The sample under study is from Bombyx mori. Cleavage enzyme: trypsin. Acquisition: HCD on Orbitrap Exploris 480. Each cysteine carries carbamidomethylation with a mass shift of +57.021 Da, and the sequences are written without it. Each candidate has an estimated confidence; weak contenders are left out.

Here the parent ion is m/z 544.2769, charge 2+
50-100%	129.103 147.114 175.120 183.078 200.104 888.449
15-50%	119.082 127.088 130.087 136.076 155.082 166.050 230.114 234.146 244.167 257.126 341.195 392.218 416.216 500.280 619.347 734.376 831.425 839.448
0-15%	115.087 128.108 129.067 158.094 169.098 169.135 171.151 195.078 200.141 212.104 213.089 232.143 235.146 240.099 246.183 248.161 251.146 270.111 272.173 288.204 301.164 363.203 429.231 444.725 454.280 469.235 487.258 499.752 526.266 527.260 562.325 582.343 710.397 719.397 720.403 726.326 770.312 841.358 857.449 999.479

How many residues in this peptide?
Residue count: 12.

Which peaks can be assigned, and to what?
mz,ion
129.103,y1-H2O
888.449,y10
147.114,y1
200.104,b2
183.078,b2-NH3
130.087,y1-NH3
619.347,y7
831.425,y9
734.376,y8
155.082,internal GP
416.216,y9++
127.088,internal GP-CO
257.126,b3
392.218,y4
234.146,y2
999.479,y11-NH3
499.752,y11-H2O++
270.111,internal GPD
240.099,b3-NH3
213.089,internal PD
562.325,y6
444.725,y10++

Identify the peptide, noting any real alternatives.
AQGPDGGLSASK
Match confidence: secure, 99%

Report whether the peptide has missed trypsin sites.
None.

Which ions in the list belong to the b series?
b2 and b3.